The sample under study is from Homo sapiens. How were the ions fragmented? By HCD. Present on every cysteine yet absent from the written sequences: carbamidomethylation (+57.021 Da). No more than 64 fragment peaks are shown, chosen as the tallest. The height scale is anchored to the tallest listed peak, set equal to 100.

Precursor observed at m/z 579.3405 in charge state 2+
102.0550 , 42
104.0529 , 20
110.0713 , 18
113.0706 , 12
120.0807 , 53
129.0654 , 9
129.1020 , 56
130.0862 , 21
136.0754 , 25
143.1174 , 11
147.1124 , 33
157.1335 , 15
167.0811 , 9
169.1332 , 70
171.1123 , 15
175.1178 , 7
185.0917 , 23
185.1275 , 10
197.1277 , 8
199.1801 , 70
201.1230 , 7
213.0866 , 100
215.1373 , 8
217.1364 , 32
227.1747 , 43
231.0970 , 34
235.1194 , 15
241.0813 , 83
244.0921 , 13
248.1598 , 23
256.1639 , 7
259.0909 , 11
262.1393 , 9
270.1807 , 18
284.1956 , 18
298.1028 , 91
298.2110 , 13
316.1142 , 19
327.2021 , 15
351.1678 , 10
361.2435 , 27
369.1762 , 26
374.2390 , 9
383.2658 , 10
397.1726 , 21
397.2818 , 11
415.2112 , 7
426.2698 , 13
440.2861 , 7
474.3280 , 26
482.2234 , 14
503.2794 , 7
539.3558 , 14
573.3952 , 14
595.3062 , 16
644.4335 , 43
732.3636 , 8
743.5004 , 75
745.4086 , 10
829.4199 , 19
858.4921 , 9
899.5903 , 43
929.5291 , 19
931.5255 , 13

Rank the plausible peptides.
[Acetyl]-SEGVVAVLLTK 0.99

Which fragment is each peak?
m/z 102.0550: a_1
m/z 129.1020: y_1-H2O
m/z 130.0862: y_1-NH3
m/z 147.1124: y_1
m/z 231.0970: a_2
m/z 241.0813: b_2-H2O
m/z 248.1598: y_2
m/z 256.1639: int GVV
m/z 259.0909: b_2
m/z 270.1807: int VVA
m/z 284.1956: int AVL
m/z 298.1028: b_3-H2O
m/z 316.1142: b_3
m/z 327.2021: int GVVA
m/z 361.2435: y_3
m/z 383.2658: int VAVL
m/z 397.1726: b_4-H2O
m/z 397.2818: int AVLL
m/z 474.3280: y_4
m/z 573.3952: y_5
m/z 644.4335: y_6
m/z 743.5004: y_7
m/z 899.5903: y_9